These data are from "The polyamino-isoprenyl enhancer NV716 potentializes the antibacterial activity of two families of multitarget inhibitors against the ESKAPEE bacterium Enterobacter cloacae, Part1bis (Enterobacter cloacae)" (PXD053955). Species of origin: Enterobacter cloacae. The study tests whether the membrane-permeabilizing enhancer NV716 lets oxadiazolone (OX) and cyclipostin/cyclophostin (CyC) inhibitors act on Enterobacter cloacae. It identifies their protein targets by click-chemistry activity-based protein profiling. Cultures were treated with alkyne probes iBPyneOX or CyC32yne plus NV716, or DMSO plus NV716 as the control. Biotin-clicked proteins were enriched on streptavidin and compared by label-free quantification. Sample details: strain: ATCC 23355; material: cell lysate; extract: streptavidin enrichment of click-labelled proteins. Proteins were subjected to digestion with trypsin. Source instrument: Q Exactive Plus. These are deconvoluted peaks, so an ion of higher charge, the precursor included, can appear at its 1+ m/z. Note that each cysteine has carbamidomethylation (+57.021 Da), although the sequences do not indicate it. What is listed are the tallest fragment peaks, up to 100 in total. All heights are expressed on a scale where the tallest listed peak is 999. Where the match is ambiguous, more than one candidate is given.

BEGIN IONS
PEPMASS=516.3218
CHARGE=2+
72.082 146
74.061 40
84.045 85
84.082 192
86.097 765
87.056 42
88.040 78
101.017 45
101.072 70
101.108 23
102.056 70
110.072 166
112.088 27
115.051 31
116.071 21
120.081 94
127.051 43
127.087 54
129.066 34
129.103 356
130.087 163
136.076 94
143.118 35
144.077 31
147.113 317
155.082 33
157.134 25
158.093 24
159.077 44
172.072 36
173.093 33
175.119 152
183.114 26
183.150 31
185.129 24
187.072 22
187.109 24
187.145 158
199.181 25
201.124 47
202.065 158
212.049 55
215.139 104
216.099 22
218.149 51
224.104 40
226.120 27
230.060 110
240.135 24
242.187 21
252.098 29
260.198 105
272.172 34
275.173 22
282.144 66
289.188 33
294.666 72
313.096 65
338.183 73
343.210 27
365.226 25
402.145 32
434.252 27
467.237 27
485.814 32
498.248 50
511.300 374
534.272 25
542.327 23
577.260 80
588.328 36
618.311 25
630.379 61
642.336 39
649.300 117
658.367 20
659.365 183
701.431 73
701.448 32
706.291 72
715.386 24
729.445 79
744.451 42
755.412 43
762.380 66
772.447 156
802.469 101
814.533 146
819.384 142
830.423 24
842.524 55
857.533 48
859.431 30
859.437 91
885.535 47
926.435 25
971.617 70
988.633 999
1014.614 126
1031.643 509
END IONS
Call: RYPK[Carbamyl]ALLK (prob. 0.85)
Elemental formula: C48H82N14O11
Calculated mass: 1030.6287 Da
Cleavages seen: 4 of 7
Observed mass: 1030.629 Da
Explained peaks:
| m/z | ion |
|---|---|
| 84.082 | imm(K-NH3) |
| 86.097 | imm(L/I) |
| 101.108 | imm(K) |
| 112.088 | imm(R-NH3) |
| 129.103 | y1-H2O+ |
| 130.087 | y1-NH3+ |
| 136.076 | imm(Y) |
| 147.113 | y1+ |
| 242.187 | y2-H2O+ |
| 260.198 | y2+ |
| 294.666 | b4++ |
| 588.328 | b4+ |
| 642.336 | b5-NH3+ |
| 659.365 | b5+ |
| 744.451 | a6+ |
| 772.447 | b6+ |
| 857.533 | a7+ |
| 885.535 | b7+ |
| 1031.643 | p+ |